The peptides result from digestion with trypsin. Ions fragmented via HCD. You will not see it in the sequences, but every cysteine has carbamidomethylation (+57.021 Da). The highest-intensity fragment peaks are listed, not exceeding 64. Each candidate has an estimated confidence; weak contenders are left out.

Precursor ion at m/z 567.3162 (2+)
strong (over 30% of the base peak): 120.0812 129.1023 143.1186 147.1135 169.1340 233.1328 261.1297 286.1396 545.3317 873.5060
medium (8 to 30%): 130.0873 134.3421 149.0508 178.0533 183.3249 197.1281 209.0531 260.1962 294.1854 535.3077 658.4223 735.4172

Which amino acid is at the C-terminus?
Lysine, i.e. K.

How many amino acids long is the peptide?
Length: 10 residues.

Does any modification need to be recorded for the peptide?
Yes, the peptide carries oxidation on M1.

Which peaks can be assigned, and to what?
mz,ion
147.1135,y1 +K
260.1962,y2 +L
545.3317,y5 +GVE
658.4223,y6 +I
873.5060,y8 +TN
261.1297,b2 +M[Oxidation]L
129.1023,y1-H2O
130.0873,y1-NH3
197.1281,b2-CH4SO
233.1328,a2
286.1396,internal-GVE

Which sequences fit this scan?
1. M[Oxidation]LTNIGVELK (0.99)

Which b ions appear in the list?
b2.

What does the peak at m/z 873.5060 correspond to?
m/z 873.5060 is due to y8, that is, the last 8 residues (TNIGVELK), charge 1+.